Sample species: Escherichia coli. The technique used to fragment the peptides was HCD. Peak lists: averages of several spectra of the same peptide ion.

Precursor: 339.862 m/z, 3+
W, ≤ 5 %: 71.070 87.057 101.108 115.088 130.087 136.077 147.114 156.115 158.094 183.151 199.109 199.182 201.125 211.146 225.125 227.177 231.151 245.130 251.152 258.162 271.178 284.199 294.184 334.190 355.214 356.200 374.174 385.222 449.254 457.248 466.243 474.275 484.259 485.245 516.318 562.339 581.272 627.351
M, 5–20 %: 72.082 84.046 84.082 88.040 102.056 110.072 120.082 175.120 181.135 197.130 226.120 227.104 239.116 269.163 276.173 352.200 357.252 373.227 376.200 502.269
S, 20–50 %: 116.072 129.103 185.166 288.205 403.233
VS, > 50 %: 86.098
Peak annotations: 175.120 = y1, 288.205 = y2, 403.233 = y3, 516.318 = y4, 276.173 = b2, 373.227 = b3, 502.269 = b4, 158.094 = y1-NH3, 271.178 = y2-NH3, 385.222 = y3-H2O, 627.351 = y5-H2O, 258.162 = b2-H2O, 355.214 = b3-H2O, 356.200 = b3-NH3, 484.259 = b4-H2O, 485.245 = b4-NH3, 101.108 = a1, 474.275 = a4, 334.190 = precursor-NH3³⁺, 199.109 = internal PE-CO, 227.104 = internal PE, 245.130 = internal FP, 374.174 = internal FPE, 84.046 = imm. E-H2O, 84.082 = imm. K-NH3, 86.098 = imm. L/I, 88.040 = imm. D, 102.056 = imm. E, 120.082 = imm. F
Proposed peptide: KFPELDLR
Certainty: 99%
Modifications: none
Formula: C47H76N12O13
Calculated mass: 1016.5655 Da
Share of listed intensity explained: 57%
Bonds covered: 6 of 7